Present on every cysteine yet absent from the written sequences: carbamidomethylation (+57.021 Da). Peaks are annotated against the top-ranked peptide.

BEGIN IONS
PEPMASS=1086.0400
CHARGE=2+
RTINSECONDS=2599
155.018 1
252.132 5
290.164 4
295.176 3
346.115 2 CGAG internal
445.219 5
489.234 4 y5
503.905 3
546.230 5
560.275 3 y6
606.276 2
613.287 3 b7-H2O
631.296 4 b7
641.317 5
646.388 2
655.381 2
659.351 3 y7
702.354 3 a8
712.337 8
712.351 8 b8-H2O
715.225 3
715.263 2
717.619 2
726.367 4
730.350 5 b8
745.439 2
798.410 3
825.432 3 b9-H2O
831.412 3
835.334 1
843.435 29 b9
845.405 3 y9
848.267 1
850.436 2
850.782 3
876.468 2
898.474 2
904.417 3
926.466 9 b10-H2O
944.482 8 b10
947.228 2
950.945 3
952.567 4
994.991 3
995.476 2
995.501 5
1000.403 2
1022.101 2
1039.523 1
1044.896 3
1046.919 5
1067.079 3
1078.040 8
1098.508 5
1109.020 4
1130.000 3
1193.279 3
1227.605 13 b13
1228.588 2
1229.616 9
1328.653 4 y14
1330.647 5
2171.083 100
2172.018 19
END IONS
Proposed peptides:
  ALCGAGTVLTPDAVDAVAEAGGR [high, 90%]
PTMs: only the fixed ones; Elemental formula: C90H151N27O33S; Theoretical neutral mass: 2170.0688 Da; Mass error: -1.6 ppm; Share of listed intensity explained: 28%; Cleavages seen: 9 of 22; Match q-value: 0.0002; Protein: 2-dehydro-3-deoxy-6-phosphogalactonate aldolase (CCNA_00825, A0A0H3C6E0); Residues: 60-82; Species: Caulobacter vibrioides; Precursor neutral mass: 2170.065 Da; Order not fixed by the main ion series: A1-T7, P11-A13, D15-A16, E19-R23

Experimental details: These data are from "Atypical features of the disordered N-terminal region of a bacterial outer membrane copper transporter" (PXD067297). This one is from Caulobacter vibrioides NA1000. The protease used was trypsin. The peptides were measured on timsTOF Pro.